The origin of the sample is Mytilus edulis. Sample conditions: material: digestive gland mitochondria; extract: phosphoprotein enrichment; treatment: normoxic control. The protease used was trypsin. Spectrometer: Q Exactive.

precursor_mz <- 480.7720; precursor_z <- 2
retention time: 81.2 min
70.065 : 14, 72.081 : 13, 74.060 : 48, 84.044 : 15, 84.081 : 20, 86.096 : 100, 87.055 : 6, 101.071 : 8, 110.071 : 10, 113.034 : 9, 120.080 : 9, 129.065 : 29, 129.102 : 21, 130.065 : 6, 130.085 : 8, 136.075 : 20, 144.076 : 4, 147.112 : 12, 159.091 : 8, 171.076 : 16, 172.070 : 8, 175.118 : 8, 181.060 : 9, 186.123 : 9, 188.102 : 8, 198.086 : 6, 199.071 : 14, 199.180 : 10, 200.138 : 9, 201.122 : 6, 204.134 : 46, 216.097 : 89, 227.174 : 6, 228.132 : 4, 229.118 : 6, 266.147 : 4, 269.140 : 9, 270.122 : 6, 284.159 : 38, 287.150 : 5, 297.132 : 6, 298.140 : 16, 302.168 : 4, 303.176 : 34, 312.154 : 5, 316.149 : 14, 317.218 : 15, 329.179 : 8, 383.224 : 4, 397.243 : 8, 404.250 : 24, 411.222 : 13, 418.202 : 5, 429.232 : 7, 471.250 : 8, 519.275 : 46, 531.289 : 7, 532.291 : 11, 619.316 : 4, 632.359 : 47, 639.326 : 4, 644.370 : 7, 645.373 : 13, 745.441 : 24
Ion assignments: 74.060 -> a1 | 84.081 -> imm. K-NH3 | 86.096 -> imm. L/I | 87.055 -> imm. N | 129.102 -> y1-H2O | 130.085 -> y1-NH3 | 147.112 -> y1 | 186.123 -> y2-H2O | 188.102 -> a2 | 198.086 -> b2-H2O | 199.071 -> b2-NH3 | 199.180 -> internal-IL-CO | 200.138 -> internal-NI-CO | 201.122 -> internal-SI | 204.134 -> y2 | 216.097 -> b2 | 227.174 -> internal-IL | 228.132 -> internal-NI | 229.118 -> internal-LD | 298.140 -> internal-LDS-H2O | 312.154 -> b3-NH3 | 316.149 -> internal-LDS | 317.218 -> y3 | 329.179 -> b3 | 404.250 -> y4 | 429.232 -> internal-ILDS | 519.275 -> y5 | 632.359 -> y6 | 745.441 -> y7
Assignment: TNILDSIGK
Assignment confidence: confident
Not ruled out: nothing close
Molecular formula: C41H73N11O15
Explained intensity: 63%
Source protein: NDRG1 (MEDL_17547, A0A8S3R4N5)
Measured neutral mass: 959.529 Da
Order taken from the database: T1-N2